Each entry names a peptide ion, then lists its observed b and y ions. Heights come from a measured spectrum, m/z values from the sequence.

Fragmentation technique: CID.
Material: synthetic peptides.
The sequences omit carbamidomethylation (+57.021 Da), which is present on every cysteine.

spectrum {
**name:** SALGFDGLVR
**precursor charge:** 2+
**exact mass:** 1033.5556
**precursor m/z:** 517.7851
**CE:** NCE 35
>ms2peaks
159.076:4.0 (b2)
175.119:4.0 (y1)
272.160:12.0 (b3)
274.187:6.0 (y2)
329.182:8.0 (b4)
353.698:2.0 (y6(2+))
387.271:7.0 (y3)
438.751:100.0 (y8(2+))
444.293:14.0 (y4)
474.269:3.0 (y9(2+))
476.250:11.0 (b5)
559.320:30.0 (y5)
591.277:6.0 (b6)
706.388:25.0 (y6)
761.383:4.0 (b8)
763.410:77.0 (y7)
860.451:5.0 (b9)
876.494:19.0 (y8)
}

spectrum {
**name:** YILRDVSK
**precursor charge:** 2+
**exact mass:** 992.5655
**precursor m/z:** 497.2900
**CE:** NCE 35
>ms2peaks
147.113:10.0 (y1)
234.145:22.0 (y2)
277.155:14.0 (b2)
331.187:2.0 (b5(2+))
333.213:67.0 (y3)
359.216:11.0 (y6(2+))
390.239:5.0 (b3)
415.758:12.0 (y7(2+))
424.237:4.0 (b7(2+))
448.240:17.0 (y4)
546.340:6.0 (b4)
604.341:11.0 (y5)
661.367:100.0 (b5)
717.425:74.0 (y6)
760.435:39.0 (b6)
830.509:6.0 (y7)
847.467:62.0 (b7)
}

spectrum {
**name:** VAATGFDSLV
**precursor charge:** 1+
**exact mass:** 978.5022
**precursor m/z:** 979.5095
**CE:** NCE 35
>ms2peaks
547.287:6.4 (b6)
580.298:5.3 (y5)
637.319:3.2 (y6)
662.314:11.7 (b7)
738.367:16.0 (y7)
749.346:13.8 (b8)
809.404:20.2 (y8)
862.430:100.0 (b9)
880.441:38.3 (y9)
}